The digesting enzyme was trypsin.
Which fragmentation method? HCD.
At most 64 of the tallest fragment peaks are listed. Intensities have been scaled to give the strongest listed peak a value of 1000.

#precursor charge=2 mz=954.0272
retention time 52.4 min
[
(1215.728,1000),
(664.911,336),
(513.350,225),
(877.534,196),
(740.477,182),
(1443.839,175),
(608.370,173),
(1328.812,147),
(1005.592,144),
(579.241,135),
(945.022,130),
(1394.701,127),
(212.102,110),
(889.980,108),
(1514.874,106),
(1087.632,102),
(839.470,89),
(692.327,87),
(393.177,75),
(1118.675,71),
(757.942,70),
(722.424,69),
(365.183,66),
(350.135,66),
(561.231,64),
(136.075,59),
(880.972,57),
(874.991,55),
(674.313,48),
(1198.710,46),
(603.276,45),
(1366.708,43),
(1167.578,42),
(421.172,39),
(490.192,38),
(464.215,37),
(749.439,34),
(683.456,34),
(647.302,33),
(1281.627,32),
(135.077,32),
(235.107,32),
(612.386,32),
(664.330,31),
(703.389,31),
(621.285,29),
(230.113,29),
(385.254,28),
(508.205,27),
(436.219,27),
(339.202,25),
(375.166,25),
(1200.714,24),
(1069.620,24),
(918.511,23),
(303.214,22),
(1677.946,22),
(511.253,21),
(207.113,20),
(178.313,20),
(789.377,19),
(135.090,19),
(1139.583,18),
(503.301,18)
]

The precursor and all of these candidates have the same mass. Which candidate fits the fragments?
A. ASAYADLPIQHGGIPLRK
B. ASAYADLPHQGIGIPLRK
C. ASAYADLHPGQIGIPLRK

A, i.e. ASAYADLPIQHGGIPLRK. The matched b and y ions number 30 for A, 25 for B and 23 for C.

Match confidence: 0.99
Assignments: 303.214 = y2 +RK, 513.350 = y4 +PL, 683.456 = y6 +GI, 740.477 = y7 +G, 877.534 = y8 +H, 1005.592 = y9 +Q, 503.301 = y9++, 1118.675 = y10 +I, 1215.728 = y11 +P, 608.370 = y11++, 1328.812 = y12 +L, 664.911 = y12++, 1443.839 = y13 +D, 722.424 = y13++, 1514.874 = y14 +A, 757.942 = y14++, 1677.946 = y15 +Y, 839.470 = y15++, 874.991 = y16++ +A, 918.511 = y17++ +S, 230.113 = b3 +ASA, 393.177 = b4 +Y, 464.215 = b5 +A, 579.241 = b6 +D, 692.327 = b7 +L, 789.377 = b8 +P, 1167.578 = b11 +IQH, 1281.627 = b13 +GG, 1394.701 = b14 +I, 880.972 = b17++ +PLR, 1198.710 = y11-NH3, 212.102 = b3-H2O, 375.166 = b4-H2O, 561.231 = b6-H2O, 674.313 = b7-H2O, 365.183 = a4, 436.219 = a5, 664.330 = a7, 1139.583 = a11, 1366.708 = a14, 945.022 = parent-H2O++, 207.113 = internal AY-CO, 235.107 = internal AY, 339.202 = internal PIQ, 350.135 = internal YAD, 421.172 = internal AYAD, 136.075 = Imm-Y